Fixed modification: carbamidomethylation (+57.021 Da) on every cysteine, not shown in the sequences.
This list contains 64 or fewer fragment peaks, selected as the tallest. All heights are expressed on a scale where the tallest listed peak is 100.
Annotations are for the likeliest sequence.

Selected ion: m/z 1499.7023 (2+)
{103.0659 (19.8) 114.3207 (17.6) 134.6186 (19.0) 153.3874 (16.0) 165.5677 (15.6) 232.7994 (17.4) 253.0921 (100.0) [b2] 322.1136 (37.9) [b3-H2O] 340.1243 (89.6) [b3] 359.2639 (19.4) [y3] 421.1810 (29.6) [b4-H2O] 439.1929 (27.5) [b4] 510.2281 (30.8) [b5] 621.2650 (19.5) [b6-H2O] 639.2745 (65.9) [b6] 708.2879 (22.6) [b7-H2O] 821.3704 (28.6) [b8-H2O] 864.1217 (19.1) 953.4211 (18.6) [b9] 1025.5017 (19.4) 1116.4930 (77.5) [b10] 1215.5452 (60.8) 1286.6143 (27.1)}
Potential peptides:
1. DHSVAESLNYVASWNM[Oxidation]SM[Oxidation]LQTQDLVK, probability 0.90
Modified residues: oxidation on M16 and oxidation on M18 | Molecular formula: C128H200N34O45S2 | Theoretical neutral mass: 2997.3848 Da | Error: +1.7 ppm | Intensity explained: 71% | Backbone bonds with an ion: 8 of 25 | Taxon: Homo sapiens | Observed mass: 2997.390 Da

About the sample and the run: The sample was obtained from Homo sapiens. Sample conditions: run type: fraction series; material: kidney cortex biopsy, pooled; fraction: gel slice 17. The digest was prepared with trypsin. Instrument used: Q Exactive HF.